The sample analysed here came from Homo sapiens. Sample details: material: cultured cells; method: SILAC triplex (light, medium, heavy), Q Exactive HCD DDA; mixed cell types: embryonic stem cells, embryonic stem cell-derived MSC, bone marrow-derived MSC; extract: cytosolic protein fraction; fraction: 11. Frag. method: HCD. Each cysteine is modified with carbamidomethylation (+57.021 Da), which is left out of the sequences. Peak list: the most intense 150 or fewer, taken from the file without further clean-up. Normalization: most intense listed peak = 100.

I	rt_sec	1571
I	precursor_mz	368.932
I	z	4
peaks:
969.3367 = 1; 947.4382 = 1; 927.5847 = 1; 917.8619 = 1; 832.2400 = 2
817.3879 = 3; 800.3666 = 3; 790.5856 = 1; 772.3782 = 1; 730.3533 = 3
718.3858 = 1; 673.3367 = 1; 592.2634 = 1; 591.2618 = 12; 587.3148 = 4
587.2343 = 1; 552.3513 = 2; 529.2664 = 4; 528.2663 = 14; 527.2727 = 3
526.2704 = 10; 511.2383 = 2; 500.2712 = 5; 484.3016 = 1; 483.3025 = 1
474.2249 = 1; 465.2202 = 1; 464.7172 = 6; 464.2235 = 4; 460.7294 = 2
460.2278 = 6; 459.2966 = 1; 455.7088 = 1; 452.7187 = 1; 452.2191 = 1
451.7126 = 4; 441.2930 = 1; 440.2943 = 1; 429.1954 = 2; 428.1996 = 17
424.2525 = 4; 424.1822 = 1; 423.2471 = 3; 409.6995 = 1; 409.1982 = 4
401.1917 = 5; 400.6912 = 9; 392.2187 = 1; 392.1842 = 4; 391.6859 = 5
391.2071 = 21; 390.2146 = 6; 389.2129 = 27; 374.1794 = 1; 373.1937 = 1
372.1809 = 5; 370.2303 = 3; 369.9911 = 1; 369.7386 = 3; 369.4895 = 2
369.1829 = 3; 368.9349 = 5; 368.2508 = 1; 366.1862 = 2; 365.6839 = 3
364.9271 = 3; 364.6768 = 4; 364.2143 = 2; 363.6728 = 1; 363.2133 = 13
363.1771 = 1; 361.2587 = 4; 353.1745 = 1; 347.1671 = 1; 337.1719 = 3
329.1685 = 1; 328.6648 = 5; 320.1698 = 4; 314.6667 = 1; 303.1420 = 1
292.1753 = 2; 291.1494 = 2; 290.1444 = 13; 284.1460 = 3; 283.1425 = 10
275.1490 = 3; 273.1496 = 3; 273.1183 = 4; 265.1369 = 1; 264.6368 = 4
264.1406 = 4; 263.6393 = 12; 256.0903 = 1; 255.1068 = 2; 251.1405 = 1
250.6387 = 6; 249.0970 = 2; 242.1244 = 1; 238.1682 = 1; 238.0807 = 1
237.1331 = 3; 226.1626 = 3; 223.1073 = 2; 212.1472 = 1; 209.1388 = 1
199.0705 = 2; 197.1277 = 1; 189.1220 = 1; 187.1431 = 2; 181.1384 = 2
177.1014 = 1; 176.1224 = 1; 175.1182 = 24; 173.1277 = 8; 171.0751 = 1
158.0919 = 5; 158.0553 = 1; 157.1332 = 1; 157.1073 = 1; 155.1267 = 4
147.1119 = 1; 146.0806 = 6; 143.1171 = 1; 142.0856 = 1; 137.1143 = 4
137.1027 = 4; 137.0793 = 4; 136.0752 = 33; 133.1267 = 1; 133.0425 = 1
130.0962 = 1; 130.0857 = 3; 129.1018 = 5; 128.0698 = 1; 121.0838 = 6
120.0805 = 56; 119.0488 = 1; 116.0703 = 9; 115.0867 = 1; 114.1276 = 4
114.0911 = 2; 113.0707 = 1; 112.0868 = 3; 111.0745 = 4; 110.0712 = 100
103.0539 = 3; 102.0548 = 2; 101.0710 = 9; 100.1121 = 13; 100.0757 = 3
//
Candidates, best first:
* RYAHQSGFHVDR [0.99]
Mods: none; Chemical formula: C64H93N23O18; Backbone bonds with an ion: 10 of 11; Source protein: Isoleucine--tRNA ligase, cytoplasmic (IARS1, P41252); Position in protein: 70-81; Measured neutral mass: 1471.699 Da; Order not shown by the fragments: R1-Y2
Explained peaks: y1 (175.1182), y2 (290.1444), y3 (389.2129), y4 (526.2704), y4++ (263.6393), y5 (673.3367), y5++ (337.1719), y6 (730.3533), y7 (817.3879), y7++ (409.1982), b2 (320.1698), b3 (391.2071), b4 (528.2663), b4++ (264.6368), b5++ (328.6648), b6++ (372.1809), b7 (800.3666), b7++ (400.6912), b8 (947.4382), b8++ (474.2249), y1-H2O (157.1073), y1-NH3 (158.0919), y2-NH3 (273.1183), y8-H2O++ (464.2235), y8-NH3++ (464.7172), b2-NH3 (303.1420), b3-H2O (373.1937), b3-NH3 (374.1794), b4-NH3 (511.2383), b6-H2O++ (363.1771), b6-NH3++ (363.6728), b7-H2O++ (391.6859), a2 (292.1753), a3 (363.2133), a4 (500.2712), a7 (772.3782), precursor-NH3++++ (364.6768), precursor++++ (368.9349), internal HV-CO (209.1388), internal HV (237.1331), Imm-Q (101.0710), Imm-H (110.0712), Imm-R-NH3 (112.0868), Imm-F (120.0805), Imm-Y (136.0752), Imm-H iso1 (111.0745), Imm-F iso1 (121.0838), Imm-Y iso1 (137.0793), y1 iso1 (176.1224), y4++ iso1 (264.1406), b4++ iso1 (265.1369), y2 iso1 (291.1494), b5++ iso1 (329.1685), a3 iso1 (364.2143), precursor-NH3++++ iso1 (364.9271), precursor++++ iso1 (369.1829), y3 iso1 (390.2146), b7-H2O++ iso1 (392.1842), b7++ iso1 (401.1917), y7++ iso1 (409.6995), y8-NH3++ iso1 (465.2202), y4 iso1 (527.2727), b4 iso1 (529.2664)